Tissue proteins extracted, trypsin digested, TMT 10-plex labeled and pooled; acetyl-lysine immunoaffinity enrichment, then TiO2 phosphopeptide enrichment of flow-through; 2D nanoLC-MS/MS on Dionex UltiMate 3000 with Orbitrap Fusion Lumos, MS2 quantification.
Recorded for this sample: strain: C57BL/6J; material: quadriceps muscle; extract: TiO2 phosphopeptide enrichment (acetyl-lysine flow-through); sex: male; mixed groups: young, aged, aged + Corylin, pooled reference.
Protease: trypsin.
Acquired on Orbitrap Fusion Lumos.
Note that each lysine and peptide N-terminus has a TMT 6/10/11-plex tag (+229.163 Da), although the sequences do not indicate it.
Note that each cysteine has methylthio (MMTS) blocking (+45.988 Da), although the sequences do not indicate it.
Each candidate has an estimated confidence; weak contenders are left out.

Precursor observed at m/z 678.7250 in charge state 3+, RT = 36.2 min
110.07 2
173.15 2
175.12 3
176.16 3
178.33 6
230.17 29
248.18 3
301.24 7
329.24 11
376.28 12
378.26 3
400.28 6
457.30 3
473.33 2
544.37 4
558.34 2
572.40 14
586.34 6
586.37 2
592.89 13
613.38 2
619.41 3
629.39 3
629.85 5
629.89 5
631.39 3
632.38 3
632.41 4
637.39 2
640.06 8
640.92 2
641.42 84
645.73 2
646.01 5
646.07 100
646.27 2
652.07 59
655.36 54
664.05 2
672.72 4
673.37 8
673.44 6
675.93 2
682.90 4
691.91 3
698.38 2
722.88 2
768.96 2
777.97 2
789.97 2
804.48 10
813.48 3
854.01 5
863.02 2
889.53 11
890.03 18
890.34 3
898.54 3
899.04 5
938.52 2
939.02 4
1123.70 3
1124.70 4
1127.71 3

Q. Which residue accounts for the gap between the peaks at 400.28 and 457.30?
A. Gap: 57.02 | Match: glycine (G) | Residue mass: 57.02

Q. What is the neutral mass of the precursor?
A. 2033.153 Da, calculated as (m/z − 1.00728) × 3.

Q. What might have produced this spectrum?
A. VAGES(ph)PPGKTPVK (0.99)

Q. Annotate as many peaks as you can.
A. 230.17: intact tag | 301.24: a1 | 329.24: b1 | 376.28: y1 | 400.28: b2 | 457.30: b3 | 544.37: y6^2 | 558.34: a4 | 572.40: y3 | 586.34: b4 | 592.89: y7^2 | 613.38: internal PGKT | 632.38: b9-H3PO4^2 | 632.41: y8-H2O^2 | 641.42: y8^2 | 646.07: precursor-H3PO4^3 | 655.36: b5-H3PO4 | 672.72: precursor-H2O^3 | 673.44: y4 | 675.93: y9-H3PO4^2 | 682.90: b10-H3PO4^2 | 722.88: b10-H2O^2 | 768.96: y11-H3PO4^2 | 804.48: y12-H3PO4^2